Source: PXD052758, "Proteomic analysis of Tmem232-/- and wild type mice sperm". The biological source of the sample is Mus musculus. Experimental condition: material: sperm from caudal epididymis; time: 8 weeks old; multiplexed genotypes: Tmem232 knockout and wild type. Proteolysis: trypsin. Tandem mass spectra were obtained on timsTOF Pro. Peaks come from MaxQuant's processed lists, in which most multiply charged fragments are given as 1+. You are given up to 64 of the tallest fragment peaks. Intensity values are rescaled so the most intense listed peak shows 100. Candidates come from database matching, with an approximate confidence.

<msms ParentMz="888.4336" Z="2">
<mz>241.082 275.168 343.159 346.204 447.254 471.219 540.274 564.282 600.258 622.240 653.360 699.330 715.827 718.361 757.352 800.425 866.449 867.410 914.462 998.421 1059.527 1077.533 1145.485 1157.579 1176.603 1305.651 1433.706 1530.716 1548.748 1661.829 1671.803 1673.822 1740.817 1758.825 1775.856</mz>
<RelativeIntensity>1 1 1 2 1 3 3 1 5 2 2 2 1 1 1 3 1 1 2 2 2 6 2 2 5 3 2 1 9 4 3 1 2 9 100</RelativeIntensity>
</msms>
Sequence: unknown
Neutral mass: 1774.853 Da